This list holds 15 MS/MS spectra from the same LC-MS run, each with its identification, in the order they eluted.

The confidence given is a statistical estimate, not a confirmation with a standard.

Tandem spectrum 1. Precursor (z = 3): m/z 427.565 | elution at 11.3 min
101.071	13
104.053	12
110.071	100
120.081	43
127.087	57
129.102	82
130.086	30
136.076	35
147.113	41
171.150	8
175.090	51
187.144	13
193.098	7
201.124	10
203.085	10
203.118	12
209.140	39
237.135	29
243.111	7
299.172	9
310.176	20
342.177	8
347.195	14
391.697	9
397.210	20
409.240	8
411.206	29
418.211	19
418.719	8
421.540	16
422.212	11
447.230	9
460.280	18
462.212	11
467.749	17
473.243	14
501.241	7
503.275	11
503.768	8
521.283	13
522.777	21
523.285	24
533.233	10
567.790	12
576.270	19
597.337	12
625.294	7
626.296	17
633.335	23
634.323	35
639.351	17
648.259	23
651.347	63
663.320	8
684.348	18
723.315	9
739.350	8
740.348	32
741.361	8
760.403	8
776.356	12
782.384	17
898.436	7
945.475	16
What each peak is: imm. H 110.071, y1-H2O 129.102, y1 147.113, a2 209.140, imm. Y 136.076, y1-NH3 130.086, b7²⁺ 411.206, b2 237.135, y9²⁺ 522.777, y4 460.280, b6 684.348, b8²⁺ 467.749, y8 945.475, y3 347.195, y8²⁺ 473.243, b5 521.283, imm. Q 101.071, y5 597.337, b10²⁺ 567.790, y5²⁺ 299.172, y6 760.403
Likeliest peptide: HVVGQYHLAEK
Probability: 99%

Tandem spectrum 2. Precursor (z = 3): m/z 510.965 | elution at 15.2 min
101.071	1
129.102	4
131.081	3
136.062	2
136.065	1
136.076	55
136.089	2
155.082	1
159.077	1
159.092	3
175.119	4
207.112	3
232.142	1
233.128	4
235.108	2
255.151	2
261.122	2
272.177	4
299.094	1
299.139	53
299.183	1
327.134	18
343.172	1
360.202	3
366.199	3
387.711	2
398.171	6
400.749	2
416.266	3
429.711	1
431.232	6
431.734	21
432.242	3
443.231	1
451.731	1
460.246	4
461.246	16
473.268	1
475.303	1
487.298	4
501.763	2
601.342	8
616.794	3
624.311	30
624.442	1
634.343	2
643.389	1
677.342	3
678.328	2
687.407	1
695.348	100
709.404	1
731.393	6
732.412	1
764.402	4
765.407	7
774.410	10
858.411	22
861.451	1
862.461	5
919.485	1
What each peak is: y7 731.393, y1-H2O 129.102, y7²⁺ 366.199, b7²⁺ 400.749, y6 634.343, y13²⁺ 709.404, b6 687.407, y13³⁺ 473.268
Likeliest peptide: LDKTTKLPDATISK
Probability: 90%
Likely co-fragmented peptide: YYAYTQGR, 2+, precursor 511.24. Ions: y1 175.119, y2 232.142, b2 327.134, y3 360.202, b3 398.171, y4 461.246, y5 624.311, y6 695.348, y7 858.411

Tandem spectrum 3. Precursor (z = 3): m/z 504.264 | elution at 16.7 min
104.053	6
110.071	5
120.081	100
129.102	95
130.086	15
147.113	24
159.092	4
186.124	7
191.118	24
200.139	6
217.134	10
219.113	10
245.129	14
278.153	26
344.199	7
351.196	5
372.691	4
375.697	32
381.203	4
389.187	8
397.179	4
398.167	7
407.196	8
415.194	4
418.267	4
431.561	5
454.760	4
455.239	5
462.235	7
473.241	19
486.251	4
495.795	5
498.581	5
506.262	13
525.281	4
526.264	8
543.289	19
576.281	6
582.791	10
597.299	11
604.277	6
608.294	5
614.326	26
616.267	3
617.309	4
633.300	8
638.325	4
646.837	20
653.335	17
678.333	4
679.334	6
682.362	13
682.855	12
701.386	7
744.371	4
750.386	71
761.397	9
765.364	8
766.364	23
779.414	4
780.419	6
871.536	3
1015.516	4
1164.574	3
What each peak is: imm. F 120.081, y1-H2O 129.102, y6 750.386, y6²⁺ 375.697, y2 278.153, a2 191.118, y1 147.113, y11²⁺ 646.837, int PFVE 473.241, y5 653.335, y1-NH3 130.086, int PF 245.129, y4 506.262, y12²⁺ 682.362, y10²⁺ 582.791, int PF-CO 217.134, b2 219.113, b7 761.397, b6 633.300, y3-H2O 389.187, y3 407.196, b4 462.235, int GK 186.124, int PFV 344.199, int AK 200.139, imm. M 104.053, int PFVEM 604.277, b5 576.281, y12³⁺ 455.239, y11³⁺ 431.561, b7-NH3²⁺ 372.691, b7²⁺ 381.203, b7-NH3 744.371, int KDNG 415.194, y11-NH3²⁺ 638.325, y9²⁺ 525.281, b6-NH3 616.267, y10 1164.574
Likeliest peptide: FAKDNGKPFVEMK
Probability: 99%

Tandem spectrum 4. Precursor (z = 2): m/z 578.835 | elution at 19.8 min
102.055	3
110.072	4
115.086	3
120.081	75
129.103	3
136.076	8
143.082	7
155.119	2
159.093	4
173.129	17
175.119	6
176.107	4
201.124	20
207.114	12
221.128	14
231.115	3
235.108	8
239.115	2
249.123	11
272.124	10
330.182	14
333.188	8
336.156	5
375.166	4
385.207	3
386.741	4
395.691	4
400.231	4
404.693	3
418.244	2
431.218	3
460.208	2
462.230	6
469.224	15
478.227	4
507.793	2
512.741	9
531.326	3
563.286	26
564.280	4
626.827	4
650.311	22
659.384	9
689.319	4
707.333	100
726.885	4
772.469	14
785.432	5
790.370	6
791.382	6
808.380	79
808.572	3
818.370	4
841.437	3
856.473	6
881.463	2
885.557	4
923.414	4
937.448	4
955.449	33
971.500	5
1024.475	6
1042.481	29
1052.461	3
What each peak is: y6 772.469, b3 272.124, y5 659.384, b2 143.082, y3-H2O 400.231, y7 885.557, y6²⁺ 386.741, imm. E 102.055, y4 531.326, b4 385.207, y1-H2O 129.103, a2 115.086, y8²⁺ 507.793, y3 418.244
Likeliest peptide: AAEILQIDRK
Probability: 90%
Likely co-fragmented peptide: LSFTGSTETGR, 2+, precursor 578.29. Ions: y1 175.119, b2 201.124, y3 333.188, y4 462.230, y6 650.311, y7 707.333, y8 808.380, y9 955.449, y10 1042.481

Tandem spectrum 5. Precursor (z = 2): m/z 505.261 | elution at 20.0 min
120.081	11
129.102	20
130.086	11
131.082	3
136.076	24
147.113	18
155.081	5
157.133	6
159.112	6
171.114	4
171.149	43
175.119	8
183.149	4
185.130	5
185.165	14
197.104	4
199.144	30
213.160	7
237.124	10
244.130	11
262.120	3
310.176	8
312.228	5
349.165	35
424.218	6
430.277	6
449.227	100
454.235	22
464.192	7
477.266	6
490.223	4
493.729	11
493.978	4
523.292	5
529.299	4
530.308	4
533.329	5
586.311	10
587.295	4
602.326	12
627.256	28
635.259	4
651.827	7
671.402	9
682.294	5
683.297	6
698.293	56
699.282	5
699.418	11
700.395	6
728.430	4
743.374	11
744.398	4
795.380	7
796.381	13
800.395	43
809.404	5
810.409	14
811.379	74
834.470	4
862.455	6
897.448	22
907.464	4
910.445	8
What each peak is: y6 811.379, y5 698.293, a2 171.149, y2 349.165, b2 199.144, y4 627.256, imm. Y 136.076, y7 910.445, y1 175.119, y3 464.192, b3 312.228
Likeliest peptide: VVIAYDC[+71.0371]R
Probability: 90%

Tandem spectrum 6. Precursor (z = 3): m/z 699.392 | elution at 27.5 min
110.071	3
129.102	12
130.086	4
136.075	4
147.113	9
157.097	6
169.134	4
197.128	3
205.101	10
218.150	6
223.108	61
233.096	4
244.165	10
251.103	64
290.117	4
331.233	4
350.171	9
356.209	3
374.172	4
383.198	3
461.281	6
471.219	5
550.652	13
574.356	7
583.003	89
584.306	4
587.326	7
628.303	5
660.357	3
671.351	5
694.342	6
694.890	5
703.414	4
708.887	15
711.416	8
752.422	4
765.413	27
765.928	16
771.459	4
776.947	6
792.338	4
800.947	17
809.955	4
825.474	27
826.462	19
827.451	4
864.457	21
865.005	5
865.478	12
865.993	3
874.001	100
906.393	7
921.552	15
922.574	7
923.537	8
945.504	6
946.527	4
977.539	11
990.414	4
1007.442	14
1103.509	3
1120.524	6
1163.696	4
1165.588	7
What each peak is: y16²⁺ 874.001, y16³⁺ 583.003, b2 251.103, a2 223.108, y15²⁺ 825.474, y9 921.552, y16-NH3²⁺ 865.478, y1-H2O 129.102, y5²⁺ 244.165, b3 350.171, y1 147.113, y17²⁺ 923.537, y7 711.416, y6 574.356, int GV 157.097, y9²⁺ 461.281, y2 218.150, y14²⁺ 776.947, imm. Y 136.075, y1-NH3 130.086, y11 1163.696, b2-H2O 233.096, int PPFEL 584.306, y3 331.233, int VP-CO 169.134, int PFE 374.172, y13²⁺ 703.414, y7²⁺ 356.209, imm. H 110.071, int VP 197.128
Likeliest peptide: SYVPPFELNKPIHSGVIAK
Probability: 99%

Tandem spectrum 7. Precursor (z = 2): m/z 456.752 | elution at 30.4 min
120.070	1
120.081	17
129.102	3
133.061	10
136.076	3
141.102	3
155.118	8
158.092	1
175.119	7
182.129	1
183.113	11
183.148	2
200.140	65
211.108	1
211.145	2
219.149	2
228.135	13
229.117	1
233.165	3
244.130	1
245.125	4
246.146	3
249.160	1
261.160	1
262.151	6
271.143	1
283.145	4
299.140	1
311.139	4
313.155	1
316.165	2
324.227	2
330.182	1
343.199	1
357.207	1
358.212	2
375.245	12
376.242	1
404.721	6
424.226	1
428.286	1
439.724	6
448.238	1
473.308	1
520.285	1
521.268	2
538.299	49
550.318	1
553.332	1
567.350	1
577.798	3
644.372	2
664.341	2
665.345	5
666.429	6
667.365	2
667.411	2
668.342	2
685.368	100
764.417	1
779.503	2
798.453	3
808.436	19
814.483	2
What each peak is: y5 685.368, a2 200.140, y4 538.299, imm. F 120.081, b2 228.135, y1 175.119, y2 262.151, int FY 311.139, int FY-CO 283.145, y2-NH3 245.125, y6 798.453, imm. Y 136.076, int LF-CO 233.165, y5-NH3 668.342, y4-NH3 521.268, y3-NH3 358.212, y4-H2O 520.285, b2-NH3 211.108, int LFY 424.226, prec-NH3²⁺ 448.238, int LF 261.160, y1-NH3 158.092
Likeliest peptide: NLFYISR
Probability: 99%

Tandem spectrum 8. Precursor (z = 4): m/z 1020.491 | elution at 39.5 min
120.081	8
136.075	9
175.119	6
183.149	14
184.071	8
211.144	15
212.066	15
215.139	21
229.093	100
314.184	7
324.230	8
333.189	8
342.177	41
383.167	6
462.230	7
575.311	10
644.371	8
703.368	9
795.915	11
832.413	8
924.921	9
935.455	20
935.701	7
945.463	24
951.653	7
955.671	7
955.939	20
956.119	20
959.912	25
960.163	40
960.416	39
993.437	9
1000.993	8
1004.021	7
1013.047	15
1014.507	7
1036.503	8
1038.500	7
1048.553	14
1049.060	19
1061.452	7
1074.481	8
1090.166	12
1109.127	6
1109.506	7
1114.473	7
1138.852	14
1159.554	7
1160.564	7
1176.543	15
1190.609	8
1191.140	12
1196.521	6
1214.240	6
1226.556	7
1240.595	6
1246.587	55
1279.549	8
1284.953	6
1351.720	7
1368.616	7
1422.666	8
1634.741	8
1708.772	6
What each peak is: b2 229.093, y31³⁺ 1246.587, b3 342.177, y16²⁺ 945.463, b2-NH3 212.066, y29³⁺ 1176.543, y28³⁺ 1138.852, y13²⁺ 795.915, imm. Y 136.075, int IPI 324.230, y8 1036.503, imm. F 120.081, y5 644.371, a3 314.184, y19²⁺ 1159.554, y1 175.119, y30³⁺ 1214.240
Likeliest peptide: NNIPIIFYFNGTHDDYHQPSDTPDKINYDLLENR
Probability: 90%

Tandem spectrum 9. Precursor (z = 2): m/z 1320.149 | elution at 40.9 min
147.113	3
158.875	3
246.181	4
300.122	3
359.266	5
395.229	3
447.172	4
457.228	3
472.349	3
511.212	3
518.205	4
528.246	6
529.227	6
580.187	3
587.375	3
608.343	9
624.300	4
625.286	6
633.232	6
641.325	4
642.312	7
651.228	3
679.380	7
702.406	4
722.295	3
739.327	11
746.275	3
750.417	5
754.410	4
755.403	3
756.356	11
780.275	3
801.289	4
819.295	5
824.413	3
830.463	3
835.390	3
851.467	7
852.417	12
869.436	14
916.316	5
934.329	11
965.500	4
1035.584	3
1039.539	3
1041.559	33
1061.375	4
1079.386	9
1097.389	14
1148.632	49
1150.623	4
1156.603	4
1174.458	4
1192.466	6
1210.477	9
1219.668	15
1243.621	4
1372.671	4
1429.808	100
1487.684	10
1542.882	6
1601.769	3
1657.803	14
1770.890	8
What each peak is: y15 1429.808, y12 1148.632, y13 1219.668, b10 1097.389, b9 934.329, y6 608.343, b11 1210.477, b10-H2O 1079.386, y9 851.467, y7 679.380, b11-H2O 1192.466, y16 1542.882, b6 633.232, y8 750.417, b8 819.295, b9-H2O 916.316, b4 447.172, b5 518.205, b8-H2O 801.289, y3 395.229, y1 147.113, b3-H2O 300.122
Likeliest peptide: STEEADGEDYIPLAPSLTAAGGVTFK
Probability: 99%

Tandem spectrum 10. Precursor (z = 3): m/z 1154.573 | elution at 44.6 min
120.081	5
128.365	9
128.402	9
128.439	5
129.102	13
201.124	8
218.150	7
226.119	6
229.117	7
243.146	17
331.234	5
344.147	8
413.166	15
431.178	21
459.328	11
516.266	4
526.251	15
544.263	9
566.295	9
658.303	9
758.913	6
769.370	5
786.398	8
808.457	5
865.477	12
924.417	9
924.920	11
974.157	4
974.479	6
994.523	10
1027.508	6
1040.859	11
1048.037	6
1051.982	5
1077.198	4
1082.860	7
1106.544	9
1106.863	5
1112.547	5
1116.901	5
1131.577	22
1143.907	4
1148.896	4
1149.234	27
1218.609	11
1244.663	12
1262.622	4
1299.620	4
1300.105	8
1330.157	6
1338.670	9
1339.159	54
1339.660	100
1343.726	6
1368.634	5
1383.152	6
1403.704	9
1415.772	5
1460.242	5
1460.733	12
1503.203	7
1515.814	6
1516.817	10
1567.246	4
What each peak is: y10 1131.577, b4 431.178, b4-H2O 413.166, b5-H2O 526.251, y1-H2O 129.102, y8 865.477, y11 1244.663, y4 459.328, b17²⁺+i 924.920, y9 994.523, y14+i 1516.817, b6 658.303, b11-H2O 1106.544, b5 544.263, y10²⁺ 566.295, y25²⁺ 1338.670, b17²⁺ 924.417, a2 201.124, b7 786.398, b3 344.147, b2 229.117, y2 218.150, b10 1027.508, y14 1515.814, y12 1343.726, y25-NH3²⁺ 1330.157, y3 331.234, b13 1368.634, y7 808.457, b7-NH3 769.370, imm. F 120.081, a5 516.266, prec-NH3³⁺ 1148.896
Likeliest peptide: DLDSINKPGSPEDMSNFVTAVIHEGSFDKLAK
Probability: 99%

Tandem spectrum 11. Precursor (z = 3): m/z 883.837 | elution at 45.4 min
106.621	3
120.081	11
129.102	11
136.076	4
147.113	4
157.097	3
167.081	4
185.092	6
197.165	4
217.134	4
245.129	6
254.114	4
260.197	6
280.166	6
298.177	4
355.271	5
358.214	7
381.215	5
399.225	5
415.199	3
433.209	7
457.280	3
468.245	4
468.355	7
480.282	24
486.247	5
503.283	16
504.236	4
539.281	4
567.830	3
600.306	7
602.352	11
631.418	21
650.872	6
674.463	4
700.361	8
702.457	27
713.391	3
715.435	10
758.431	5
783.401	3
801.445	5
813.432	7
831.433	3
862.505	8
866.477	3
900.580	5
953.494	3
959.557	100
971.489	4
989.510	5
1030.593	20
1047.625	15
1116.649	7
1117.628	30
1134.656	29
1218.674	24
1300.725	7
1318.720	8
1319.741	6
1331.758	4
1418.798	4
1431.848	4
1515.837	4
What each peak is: y8 959.557, y10 1117.628, b10 1134.656, b6 702.457, y11 1218.674, y8²⁺ 480.282, b5 631.418, y9 1030.593, y4 503.283, b9 1047.625, y5 602.352, imm. F 120.081, y1-H2O 129.102, y6 715.435, y7 862.505, int YAPT 433.209, b4 468.355, b10-H2O 1116.649, b12-H2O 1300.725, int PFL 358.214, int PSL-H2O 280.166, int SP 185.092, int PF 245.129, y2 260.197, b12-H2O²⁺ 650.872, y14²⁺ 758.431, int PSLT 399.225, b3 355.271, b15-H2O²⁺ 801.445, int SP-H2O 167.081, a6 674.463, y13 1418.798, y1 147.113, y14 1515.837, int PF-CO 217.134, y12 1331.758, imm. Y 136.076, int PSL 298.177, y16-H2O²⁺ 866.477, b10²⁺ 567.830, int SP-CO 157.097, int PFLV 457.280
Likeliest peptide: KIILYAPTFSPSLTSAPFLVNEIK
Probability: 99%

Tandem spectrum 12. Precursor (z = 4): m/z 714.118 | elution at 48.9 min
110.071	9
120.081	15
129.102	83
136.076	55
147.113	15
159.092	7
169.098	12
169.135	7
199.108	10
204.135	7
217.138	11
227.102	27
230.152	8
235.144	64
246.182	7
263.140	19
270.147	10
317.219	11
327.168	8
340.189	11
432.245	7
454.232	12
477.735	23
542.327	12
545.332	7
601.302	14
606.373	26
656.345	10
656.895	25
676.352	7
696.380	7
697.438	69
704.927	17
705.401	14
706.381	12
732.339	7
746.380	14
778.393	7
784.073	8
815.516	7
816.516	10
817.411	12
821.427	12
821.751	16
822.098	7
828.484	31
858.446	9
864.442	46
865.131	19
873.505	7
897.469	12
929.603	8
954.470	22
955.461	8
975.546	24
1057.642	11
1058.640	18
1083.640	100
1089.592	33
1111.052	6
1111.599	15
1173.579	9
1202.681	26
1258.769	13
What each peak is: y1-H2O 129.102, a2 235.144, imm. Y 136.076, y16²⁺ 864.442, y9²⁺ 477.735, y9 954.470, b2 263.140, y1 147.113, imm. F 120.081, y7 746.380, y8 817.411, y22³⁺ 821.427, y24³⁺ 897.469, imm. H 110.071, y2 246.182, y20²⁺ 1111.052
Likeliest peptide: YVELQDSYKSILEAFIHAGAENEVK
Probability: 90%

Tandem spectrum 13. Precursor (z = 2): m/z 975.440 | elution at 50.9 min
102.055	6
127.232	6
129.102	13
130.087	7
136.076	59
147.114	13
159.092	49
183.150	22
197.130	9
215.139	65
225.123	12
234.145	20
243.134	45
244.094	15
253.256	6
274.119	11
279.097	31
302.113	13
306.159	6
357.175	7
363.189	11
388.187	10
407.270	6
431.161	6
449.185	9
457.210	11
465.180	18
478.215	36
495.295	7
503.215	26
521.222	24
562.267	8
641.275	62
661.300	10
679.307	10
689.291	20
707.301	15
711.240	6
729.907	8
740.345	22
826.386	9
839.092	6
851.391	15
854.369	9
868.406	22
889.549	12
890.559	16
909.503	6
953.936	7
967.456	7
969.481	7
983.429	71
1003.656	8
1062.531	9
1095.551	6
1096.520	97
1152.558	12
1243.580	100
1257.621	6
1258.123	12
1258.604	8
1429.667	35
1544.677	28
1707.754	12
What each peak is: y10 1243.580, y9 1096.520, y8 983.429, a2 215.139, y5 641.275, imm. Y 136.076, imm. W 159.092, b2 243.134, y4 478.215, y11 1429.667, int YD 279.097, y12 1544.677, b4-H2O 503.215, b4 521.222, y7 868.406, y6 740.345, b5-H2O 689.291, y2 234.145, int YDW 465.180, int DQ 244.094, b5 707.301, y7-NH3 851.391, y1 147.114, y1-H2O 129.102, int DW 302.113, y13 1707.754, b2-H2O 225.123, y3 363.189, int DW-CO 274.119, b3-H2O 388.187, a5 679.307, int DWF 449.185, b6 854.369, int DWFL 562.267, int LDQ 357.175, y1-NH3 130.087, b7 967.456, a1 102.055
Likeliest peptide: ELYDWFLDQVYDESK
Probability: 90%

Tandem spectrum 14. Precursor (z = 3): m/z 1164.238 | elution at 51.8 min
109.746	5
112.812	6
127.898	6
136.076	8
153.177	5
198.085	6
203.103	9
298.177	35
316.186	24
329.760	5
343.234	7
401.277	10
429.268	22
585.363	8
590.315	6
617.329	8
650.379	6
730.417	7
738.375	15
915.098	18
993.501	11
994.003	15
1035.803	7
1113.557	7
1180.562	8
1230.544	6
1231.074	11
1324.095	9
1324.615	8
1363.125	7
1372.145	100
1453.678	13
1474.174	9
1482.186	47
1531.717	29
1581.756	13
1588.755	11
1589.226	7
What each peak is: y22²⁺ 1372.145, y24²⁺ 1482.186, b3-H2O 298.177, y25²⁺ 1531.717, b3 316.186, b4 429.268, y15²⁺+i 994.003, y5 738.375, y23²⁺ 1453.678, y15²⁺ 993.501, a4 401.277, b2 203.103, b6 585.363, imm. Y 136.076, y22-H2O²⁺ 1363.125, b7-H2O 730.417, int TLK 343.234, y4-NH3 590.315
Likeliest peptide: TTLIVGYPGETEEDFETLKQWVTDMRFER
Probability: 90%

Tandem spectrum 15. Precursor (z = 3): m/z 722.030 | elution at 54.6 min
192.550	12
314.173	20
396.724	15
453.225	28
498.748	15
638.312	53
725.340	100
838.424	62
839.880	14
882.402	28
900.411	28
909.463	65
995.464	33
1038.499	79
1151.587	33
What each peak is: y6 725.340, y9 1038.499, y8 909.463, y7 838.424, y5 638.312, y10 1151.587, b10-H2O 995.464, b9 900.411, b9-H2O 882.402, y3 453.225, int AIE 314.173
Likeliest peptide: QAAIEQDGSIIEALSNAMFR
Probability: 90%

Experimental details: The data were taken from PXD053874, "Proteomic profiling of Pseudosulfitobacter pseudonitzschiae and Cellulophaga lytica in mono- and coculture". The study's record names Cellulophaga lytica and Pseudosulfitobacter pseudonitzschiae. Protein cleavage by trypsin. Setup: Orbitrap Exploris 480, HCD.